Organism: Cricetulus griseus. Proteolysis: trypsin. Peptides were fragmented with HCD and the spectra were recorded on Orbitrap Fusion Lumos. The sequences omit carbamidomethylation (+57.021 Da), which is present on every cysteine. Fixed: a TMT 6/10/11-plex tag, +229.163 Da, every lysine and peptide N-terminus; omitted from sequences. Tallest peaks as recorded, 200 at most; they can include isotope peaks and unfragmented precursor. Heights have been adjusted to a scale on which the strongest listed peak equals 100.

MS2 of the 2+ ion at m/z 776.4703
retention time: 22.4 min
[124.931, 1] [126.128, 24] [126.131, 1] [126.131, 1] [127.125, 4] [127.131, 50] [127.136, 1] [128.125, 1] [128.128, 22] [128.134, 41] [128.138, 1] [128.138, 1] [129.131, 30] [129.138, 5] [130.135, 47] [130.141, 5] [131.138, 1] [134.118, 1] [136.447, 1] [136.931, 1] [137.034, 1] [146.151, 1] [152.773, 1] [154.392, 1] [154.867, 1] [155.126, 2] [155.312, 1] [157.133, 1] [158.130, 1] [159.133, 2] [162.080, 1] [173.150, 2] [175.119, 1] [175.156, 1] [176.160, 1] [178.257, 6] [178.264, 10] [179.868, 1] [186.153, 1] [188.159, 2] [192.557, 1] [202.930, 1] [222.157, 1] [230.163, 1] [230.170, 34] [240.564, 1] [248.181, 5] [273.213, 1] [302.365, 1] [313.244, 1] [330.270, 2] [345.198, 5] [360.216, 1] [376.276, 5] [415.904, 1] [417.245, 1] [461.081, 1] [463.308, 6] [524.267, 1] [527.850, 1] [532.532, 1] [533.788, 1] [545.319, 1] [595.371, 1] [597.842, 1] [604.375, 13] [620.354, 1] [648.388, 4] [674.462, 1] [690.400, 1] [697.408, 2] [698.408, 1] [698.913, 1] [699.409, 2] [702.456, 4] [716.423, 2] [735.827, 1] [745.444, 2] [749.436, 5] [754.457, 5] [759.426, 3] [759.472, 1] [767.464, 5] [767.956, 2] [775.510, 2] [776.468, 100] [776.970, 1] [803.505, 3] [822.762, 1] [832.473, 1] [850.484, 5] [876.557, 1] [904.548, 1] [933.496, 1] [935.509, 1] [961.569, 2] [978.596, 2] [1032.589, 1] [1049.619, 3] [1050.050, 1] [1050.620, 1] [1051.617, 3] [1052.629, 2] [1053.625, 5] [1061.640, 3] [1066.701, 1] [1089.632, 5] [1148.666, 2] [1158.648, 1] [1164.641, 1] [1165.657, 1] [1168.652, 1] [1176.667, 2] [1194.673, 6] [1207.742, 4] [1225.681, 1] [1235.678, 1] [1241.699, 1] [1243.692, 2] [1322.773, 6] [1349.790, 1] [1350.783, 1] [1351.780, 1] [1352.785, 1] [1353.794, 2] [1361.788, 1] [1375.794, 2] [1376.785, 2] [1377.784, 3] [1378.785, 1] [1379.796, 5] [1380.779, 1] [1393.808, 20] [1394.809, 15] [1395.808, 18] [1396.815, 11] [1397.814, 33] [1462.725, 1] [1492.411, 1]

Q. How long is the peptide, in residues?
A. 8 amino acid residues.

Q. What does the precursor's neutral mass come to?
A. 1550.926 Da [(m/z − 1.00728) × 2].

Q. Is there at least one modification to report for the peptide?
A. No modification to report.

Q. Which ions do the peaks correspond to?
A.
776.468  prec^2+
127.131  tag reporter
130.135  tag reporter
128.134  tag reporter
230.170  tag ion
129.131  tag reporter
126.128  tag reporter
128.128  tag reporter
604.375  y7^2+
463.308  y2
767.464  prec-18^2+
749.436  y5
1089.632  b6
850.484  y6
130.141  tag reporter
376.276  y1
129.138  tag reporter
345.198  b1
127.125  tag reporter
648.388  y4
1207.742  y7
702.456  b2
803.505  b3
1061.640  a6
961.569  b5
1176.667  b7
1148.666  a7
767.956  prec-17^2+
776.970  prec^2+ isotope
904.548  b4
1158.648  b7-18
674.462  a2
128.125  tag reporter
876.557  a4
832.473  y6-18
545.319  b6^2+
595.371  y7-18^2+
127.136  tag reporter
126.131  tag reporter
128.138  tag reporter
131.138  tag reporter
128.138  tag reporter
126.131  tag reporter

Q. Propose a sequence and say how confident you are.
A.
1. DKTTGQSK [firm]